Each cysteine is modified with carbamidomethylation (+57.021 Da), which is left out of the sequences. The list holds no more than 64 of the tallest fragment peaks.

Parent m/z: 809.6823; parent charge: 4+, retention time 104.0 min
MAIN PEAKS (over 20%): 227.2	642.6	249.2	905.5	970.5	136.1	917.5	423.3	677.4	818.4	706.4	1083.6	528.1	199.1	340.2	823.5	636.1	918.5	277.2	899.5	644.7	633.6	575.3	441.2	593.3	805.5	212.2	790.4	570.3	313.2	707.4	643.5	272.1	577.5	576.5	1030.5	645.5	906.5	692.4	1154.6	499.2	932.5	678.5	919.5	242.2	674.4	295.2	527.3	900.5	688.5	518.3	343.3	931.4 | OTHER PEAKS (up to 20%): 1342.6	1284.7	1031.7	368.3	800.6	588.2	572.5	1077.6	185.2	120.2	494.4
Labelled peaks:
y6 677.4
y7 +L 790.4
y8 +D 905.5
y10 +TA 1077.6
y26(3+) 932.5
b2 +[+26.0157]-EA 227.2
b3 +L 340.2
b4 +T 441.2
b5 +F 588.2
b7 +DD 818.4
b8 +V 917.5
b9 +L 1030.5
y3-H2O 343.3
b5-H2O 570.3
a2 199.1
prec-H2O(4+) 805.5
imm(F) 120.2
y6 M+1 678.5
y8 M+1 906.5
b8 M+1 918.5
Best match: [+26.0157]-EALTFDDVLLVPAHSTVLPNTADLSTQLTK
Match probability: 40%
Observed mass: 3234.700 Da

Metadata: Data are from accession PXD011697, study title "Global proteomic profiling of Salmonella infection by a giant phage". Sample conditions: organism: Salmonella enterica serovar Typhimurium; material: cells; medium: M9CA medium with glucose. Digestion was done with trypsin. What were the spectra measured on? Orbitrap Fusion Lumos. Fragment masses are of low resolution, good to about 0.5 m/z.